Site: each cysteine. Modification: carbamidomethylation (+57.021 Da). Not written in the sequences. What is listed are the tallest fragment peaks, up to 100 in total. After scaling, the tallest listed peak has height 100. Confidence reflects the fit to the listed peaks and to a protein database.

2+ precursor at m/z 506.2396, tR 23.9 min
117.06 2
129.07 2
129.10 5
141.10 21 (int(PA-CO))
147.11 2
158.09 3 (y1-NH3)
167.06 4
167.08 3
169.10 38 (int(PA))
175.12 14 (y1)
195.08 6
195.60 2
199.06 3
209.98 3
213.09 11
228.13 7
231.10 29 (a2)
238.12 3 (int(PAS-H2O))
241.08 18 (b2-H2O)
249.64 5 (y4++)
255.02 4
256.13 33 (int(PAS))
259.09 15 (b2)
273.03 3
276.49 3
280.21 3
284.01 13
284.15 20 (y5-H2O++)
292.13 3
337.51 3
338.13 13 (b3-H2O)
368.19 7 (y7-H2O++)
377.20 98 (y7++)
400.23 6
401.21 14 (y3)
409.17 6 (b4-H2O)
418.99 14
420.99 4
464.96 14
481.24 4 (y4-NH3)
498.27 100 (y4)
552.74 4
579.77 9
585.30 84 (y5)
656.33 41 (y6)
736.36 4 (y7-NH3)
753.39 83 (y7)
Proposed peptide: EEPASPPER
Probability correct: 99%
Modified residues: none
Chemical formula: C42H66N12O17
Theoretical neutral mass: 1010.4669 Da
Matched intensity: 83%
Bond coverage: 6 of 8
Protein match: Ephexin-1 (NGEF, Q8N5V2)
Species: Homo sapiens
Measured neutral mass: 1010.465 Da

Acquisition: Organism(s): Homo sapiens. The method of fragmentation was HCD.